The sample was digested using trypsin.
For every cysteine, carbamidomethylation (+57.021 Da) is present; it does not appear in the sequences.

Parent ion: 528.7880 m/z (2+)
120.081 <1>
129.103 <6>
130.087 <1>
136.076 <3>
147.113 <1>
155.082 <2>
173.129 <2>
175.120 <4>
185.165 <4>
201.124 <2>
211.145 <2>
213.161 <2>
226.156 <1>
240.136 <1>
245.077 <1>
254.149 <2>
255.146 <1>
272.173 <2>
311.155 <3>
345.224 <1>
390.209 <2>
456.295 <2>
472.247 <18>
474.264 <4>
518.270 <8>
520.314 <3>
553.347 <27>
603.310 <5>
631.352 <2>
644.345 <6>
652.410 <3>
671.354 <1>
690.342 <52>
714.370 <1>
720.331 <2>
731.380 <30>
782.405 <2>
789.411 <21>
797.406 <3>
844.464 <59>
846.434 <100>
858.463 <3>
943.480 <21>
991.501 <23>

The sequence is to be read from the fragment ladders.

Taking the precursor at m/z 528.7880 with its charge of 2+, we get a neutral mass of 1055.561 Da.

Stepping through the y ions from the C-terminus, beginning from water plus a proton (19.018):
y1 175.120: +156.102 = R
y3 345.224: +170.104 = a gap that fits A + V, or G + L/I (order open)
y4 474.264: +129.040 = E
y5 603.310: +129.046 = E
y6 690.342: +87.032 = S
y7 789.411: +99.069 = V
y8 846.434: +57.023 = G
y9 943.480: +97.046 = P
MH+ exceeds the last y ion by 113.09, corresponding to L/I

These singly charged ions give only part of the sequence: LPGVSEE<gap 170.104>R. L is written for L/I.

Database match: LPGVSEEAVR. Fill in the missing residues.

The gap of 170.104 is AV, calculated 170.106.
Its calculated mass is 1055.561 Da, and the precursor gives 1055.561.

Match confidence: 99%
Matched peaks: 155.082 int. PG; 175.120 y1; 211.145 b2; 254.149 int. PGV; 345.224 y3; 472.247 y9²⁺; 474.264 y4; 603.310 y5; 690.342 y6; 789.411 y7; 846.434 y8; 943.480 y9